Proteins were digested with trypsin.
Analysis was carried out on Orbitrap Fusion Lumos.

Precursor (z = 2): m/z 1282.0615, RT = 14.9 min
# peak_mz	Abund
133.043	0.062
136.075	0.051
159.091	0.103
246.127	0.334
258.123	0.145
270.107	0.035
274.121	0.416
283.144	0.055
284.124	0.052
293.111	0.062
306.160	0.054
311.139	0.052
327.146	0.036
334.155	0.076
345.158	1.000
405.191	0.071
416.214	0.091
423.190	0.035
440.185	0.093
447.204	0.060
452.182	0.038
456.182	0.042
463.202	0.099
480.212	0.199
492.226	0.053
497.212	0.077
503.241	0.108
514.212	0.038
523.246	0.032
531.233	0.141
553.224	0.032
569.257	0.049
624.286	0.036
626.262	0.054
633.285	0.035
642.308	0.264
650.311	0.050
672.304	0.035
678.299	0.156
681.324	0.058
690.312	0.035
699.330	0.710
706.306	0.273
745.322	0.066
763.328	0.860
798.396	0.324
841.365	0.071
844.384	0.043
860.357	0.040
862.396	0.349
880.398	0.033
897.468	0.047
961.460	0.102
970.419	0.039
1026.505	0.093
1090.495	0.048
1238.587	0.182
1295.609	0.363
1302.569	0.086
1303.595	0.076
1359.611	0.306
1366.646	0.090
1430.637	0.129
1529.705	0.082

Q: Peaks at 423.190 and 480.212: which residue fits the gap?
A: They sit 57.022 apart, and that matches glycine (G) (residue mass 57.021).

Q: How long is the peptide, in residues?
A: Residues: 22.

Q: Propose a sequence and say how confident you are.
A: C[+57.0215]LAWFYEYAGPDEVVGPEGM[+15.9949]EK
Match probability: 99%
Competing matches: n/a

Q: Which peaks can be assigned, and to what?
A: 423.19 is y3 +M[+15.9949]EK | 480.21 is y4 +G | 706.31 is y6 +PE | 763.33 is y7 +G | 862.40 is y8 +V | 961.46 is y9 +V | 1090.50 is y10 +E | 1302.57 is y12 +PD | 1359.61 is y13 +G | 1430.64 is y14 +A | 274.12 is b2 +C[+57.0215]L | 345.16 is b3 +A | 531.23 is b4 +W | 678.30 is b5 +F | 841.37 is b6 +Y | 970.42 is b7 +E | 416.21 is y4-CH4SO | 642.31 is y6-CH4SO | 699.33 is y7-CH4SO | 745.32 is y7-H2O | 798.40 is y8-CH4SO | 844.38 is y8-H2O | 897.47 is y9-CH4SO | 1026.51 is y10-CH4SO | 1238.59 is y12-CH4SO | 1295.61 is y13-CH4SO | 1366.65 is y14-CH4SO | 1529.71 is y15-CH4SO | 327.15 is b3-H2O | 133.04 is a1 | 246.13 is a2 | 503.24 is a4 | 650.31 is a5 | 258.12 is internal AW | 270.11 is internal GPD | 283.14 is internal FY-CO | 284.12 is internal GPE | 293.11 is internal YE | 306.16 is internal WF-CO | 311.14 is internal FY | 334.16 is internal WF | 405.19 is internal AWF | 626.26 is internal WFYE | 136.08 is immonium Y | 159.09 is immonium W

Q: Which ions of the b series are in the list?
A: b2, b3, b4, b5, b6 and b7.

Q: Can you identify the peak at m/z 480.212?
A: The ion y4 accounts for m/z 480.212: the last 4 residues (GMEK), charge 1+.